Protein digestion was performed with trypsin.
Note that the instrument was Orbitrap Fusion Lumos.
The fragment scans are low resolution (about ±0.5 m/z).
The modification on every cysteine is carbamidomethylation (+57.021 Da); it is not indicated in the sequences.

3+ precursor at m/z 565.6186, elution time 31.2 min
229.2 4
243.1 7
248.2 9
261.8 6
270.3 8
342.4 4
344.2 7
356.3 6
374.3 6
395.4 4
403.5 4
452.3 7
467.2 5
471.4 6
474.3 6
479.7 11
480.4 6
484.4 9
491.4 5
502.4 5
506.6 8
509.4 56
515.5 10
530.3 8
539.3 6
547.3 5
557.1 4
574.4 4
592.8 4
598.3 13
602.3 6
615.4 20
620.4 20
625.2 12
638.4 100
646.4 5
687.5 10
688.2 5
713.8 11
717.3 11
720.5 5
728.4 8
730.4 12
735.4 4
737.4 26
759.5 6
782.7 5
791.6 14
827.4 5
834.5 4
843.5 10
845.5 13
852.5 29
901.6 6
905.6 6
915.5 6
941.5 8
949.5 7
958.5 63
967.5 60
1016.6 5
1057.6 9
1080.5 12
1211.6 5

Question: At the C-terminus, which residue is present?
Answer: Lysine, i.e. K.

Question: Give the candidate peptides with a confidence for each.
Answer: {"IKNQMLDDVEGGFTK": "99%"}

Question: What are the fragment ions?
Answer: 638.4 is y6+, 958.5 is b8+, 967.5 is y9+, 509.4 is y5+, 852.5 is y8+, 737.4 is y7+, 620.4 is y6-H2O+, 615.4 is b5+, 791.6 is y14++, 598.3 is b5-NH3+, 1080.5 is y10+, 479.7 is b8++, 843.5 is b7+, 484.4 is b4+ or y9++, 248.2 is y2+, 1057.6 is b9+, 941.5 is b8-NH3+, 728.4 is b6+, 452.3 is y4+, 949.5 is y9-H2O+, 356.3 is b3+, 1211.6 is y11+, 395.4 is y3+

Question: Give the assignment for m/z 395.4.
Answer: m/z 395.4 is labelled y3+, which refers to the last 3 residues (FTK), charge 1+.

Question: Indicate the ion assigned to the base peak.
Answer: The ion y6+ accounts for m/z 638.4: the last 6 residues (EGGFTK), charge 1+.

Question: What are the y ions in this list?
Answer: y2, y3, y4, y5, y6, y7, y8, y9, y10, y11 and y14.